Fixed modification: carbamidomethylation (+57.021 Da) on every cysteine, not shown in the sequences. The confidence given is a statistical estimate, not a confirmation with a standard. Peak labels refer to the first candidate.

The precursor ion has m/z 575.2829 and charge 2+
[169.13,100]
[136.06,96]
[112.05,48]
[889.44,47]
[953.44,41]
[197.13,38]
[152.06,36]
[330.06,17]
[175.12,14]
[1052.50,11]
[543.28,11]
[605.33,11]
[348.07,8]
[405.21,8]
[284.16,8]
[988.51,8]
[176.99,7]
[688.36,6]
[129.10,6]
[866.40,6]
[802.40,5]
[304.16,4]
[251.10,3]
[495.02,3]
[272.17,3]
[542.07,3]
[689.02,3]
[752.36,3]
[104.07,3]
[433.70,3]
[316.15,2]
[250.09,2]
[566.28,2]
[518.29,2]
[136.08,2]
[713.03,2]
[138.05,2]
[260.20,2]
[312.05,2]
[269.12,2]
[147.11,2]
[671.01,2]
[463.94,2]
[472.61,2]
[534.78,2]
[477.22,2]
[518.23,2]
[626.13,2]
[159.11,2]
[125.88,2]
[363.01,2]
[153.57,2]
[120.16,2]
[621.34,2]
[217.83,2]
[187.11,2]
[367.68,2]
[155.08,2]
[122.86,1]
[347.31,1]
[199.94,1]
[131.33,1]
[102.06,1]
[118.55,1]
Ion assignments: a2 at 169.13 | y8-CH4SO at 889.44 | y8 at 953.44 | b2 at 197.13 | y1 at 175.12 | y9 at 1052.50 | precursor-CH4SO++ at 543.28 | y5 at 605.33 | y3 at 405.21 | b3 at 284.16 | y9-CH4SO at 988.51 | y6-CH4SO at 688.36 | y7 at 866.40 | y7-CH4SO at 802.40 | y2 at 304.16 | y6 at 752.36 | y7++ at 433.70 | precursor-H2O++ at 566.28 | y4 at 518.29 | y8++ at 477.22 | internal-VS-CO at 159.11 | internal-VS at 187.11 | y6-H2O++ at 367.68 | E immonium at 102.06
Ranking:
1. PVSNM[Oxidation]SITER | very strong, 99%
Modifications: oxidation on M5
Monoisotopic mass: 1148.5496 Da
Mass error: +1.5 ppm
Share of listed intensity explained: 54%
Source protein: Lipopolysaccharide-responsive and beige-like anchor protein (LRBA, P50851)
Location: 1790-1799
Protein's organism: Homo sapiens
Residues the ladder does not order: none

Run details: Sample source (organism): Homo sapiens. Conditions of this sample: method: Q Exactive. The fragments were produced by HCD.